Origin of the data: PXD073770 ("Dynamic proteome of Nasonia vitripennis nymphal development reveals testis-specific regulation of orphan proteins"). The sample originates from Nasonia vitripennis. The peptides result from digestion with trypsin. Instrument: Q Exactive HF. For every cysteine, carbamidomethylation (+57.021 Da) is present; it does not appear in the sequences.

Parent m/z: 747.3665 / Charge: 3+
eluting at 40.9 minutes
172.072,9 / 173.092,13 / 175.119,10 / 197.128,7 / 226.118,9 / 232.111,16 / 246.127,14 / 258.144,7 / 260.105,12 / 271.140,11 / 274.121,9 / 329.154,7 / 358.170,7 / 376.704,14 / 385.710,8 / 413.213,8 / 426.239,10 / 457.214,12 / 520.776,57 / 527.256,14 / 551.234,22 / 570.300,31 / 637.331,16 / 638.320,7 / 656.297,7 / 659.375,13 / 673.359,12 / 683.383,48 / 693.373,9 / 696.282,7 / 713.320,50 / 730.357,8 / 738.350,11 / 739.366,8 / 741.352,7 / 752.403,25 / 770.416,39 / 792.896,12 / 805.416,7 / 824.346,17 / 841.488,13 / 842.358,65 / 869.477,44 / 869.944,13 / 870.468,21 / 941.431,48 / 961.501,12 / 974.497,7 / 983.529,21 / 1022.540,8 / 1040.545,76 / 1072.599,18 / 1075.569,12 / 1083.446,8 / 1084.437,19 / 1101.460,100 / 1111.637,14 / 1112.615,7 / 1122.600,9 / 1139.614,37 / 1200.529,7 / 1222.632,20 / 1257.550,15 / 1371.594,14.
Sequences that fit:
1. RGDQLLSVNGVCVEGENHEK: 90%
Modifications: only the fixed ones; Elemental formula: C91H150N30O34S; Calculated mass: 2239.0651 Da; Share of listed intensity explained: 76%; Bonds covered: 15 of 19; Stretches of unproven order: R1-D3, H18-K20
Fragment assignments:
| m/z | ion |
|---|---|
| 413.213 | y(3) |
| 527.256 | y(4) |
| 656.297 | y(5) |
| 713.320 | y(6) |
| 842.358 | y(7) |
| 941.431 | y(8) |
| 1101.460 | y(9) |
| 551.234 | y(9)^2 |
| 1200.529 | y(10) |
| 1257.550 | y(11) |
| 1371.594 | y(12) |
| 329.154 | b(3) |
| 457.214 | b(4) |
| 570.300 | b(5) |
| 683.383 | b(6) |
| 770.416 | b(7) |
| 385.710 | b(7)^2 |
| 869.477 | b(8) |
| 983.529 | b(9) |
| 1040.545 | b(10) |
| 520.776 | b(10)^2 |
| 1139.614 | b(11) |
| 792.896 | b(15)^2 |
| 258.144 | y(2)-18 |
| 824.346 | y(7)-18 |
| 1083.446 | y(9)-18 |
| 1084.437 | y(9)-17 |
| 752.403 | b(7)-18 |
| 376.704 | b(7)-18^2 |
| 426.239 | b(8)-18^2 |
| 1022.540 | b(10)-18 |
| 841.488 | a(8) |
| 741.352 | precursor-18^3 |
| 172.072 | internal-NG |
| 232.111 | internal-VC-28 |
| 260.105 | internal-VC |
| 271.140 | internal-VNG |
| 358.170 | internal-SVNG |